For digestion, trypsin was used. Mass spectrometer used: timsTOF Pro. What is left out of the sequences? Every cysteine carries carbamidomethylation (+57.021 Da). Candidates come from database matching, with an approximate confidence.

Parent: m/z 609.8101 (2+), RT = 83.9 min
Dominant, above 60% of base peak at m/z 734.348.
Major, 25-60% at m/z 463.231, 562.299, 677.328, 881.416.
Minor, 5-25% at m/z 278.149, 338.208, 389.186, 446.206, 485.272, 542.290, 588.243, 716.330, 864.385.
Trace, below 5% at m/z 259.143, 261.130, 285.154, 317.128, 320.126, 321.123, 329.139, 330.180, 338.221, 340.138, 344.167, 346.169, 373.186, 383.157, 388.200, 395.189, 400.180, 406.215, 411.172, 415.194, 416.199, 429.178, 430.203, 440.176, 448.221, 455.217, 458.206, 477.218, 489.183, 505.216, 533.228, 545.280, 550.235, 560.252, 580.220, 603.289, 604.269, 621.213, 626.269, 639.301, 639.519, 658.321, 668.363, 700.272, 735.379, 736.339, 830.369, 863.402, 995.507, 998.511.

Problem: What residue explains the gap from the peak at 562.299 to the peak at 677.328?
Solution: Observed 115.029, residue mass 115.027, matched to aspartate (D).

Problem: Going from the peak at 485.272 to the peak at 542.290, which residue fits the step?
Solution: The step is 57.018; glycine (G) has residue mass 57.021 and matches it.

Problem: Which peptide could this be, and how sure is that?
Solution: [Gln->pyro-Glu]-QLLFGDVGQMK - firm

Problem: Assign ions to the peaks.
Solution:
mz,ion
734.348,y7
881.416,y8
562.299,y5
463.231,y4
677.328,y6
278.149,y2
864.385,y8-NH3
716.330,y7-H2O
389.186,y3-NH3
485.272,b4
338.208,b3
446.206,y4-NH3
542.290,b5
320.126,int FGD
261.130,y2-NH3
406.215,y3
388.200,y3-H2O
545.280,y5-NH3
317.128,int GQM
400.180,int DVGQ
863.402,y8-H2O
285.154,int VGQ
639.301,b6-H2O

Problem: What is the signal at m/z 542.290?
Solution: The peak at m/z 542.290 is assigned to b5, which represents the first 5 residues (QLLFG), charge 1+.

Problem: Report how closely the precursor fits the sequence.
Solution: m/z (calc) = 609.8130; error = -4.8 ppm.

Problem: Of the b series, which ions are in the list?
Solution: b3, b4 and b5.

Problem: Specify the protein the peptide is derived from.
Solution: Fibrinogen alpha chain (fga, A0A6P6JKQ0, Carassius auratus), residues 244 to 254; the same sequence is also encoded elsewhere (other genes: 7).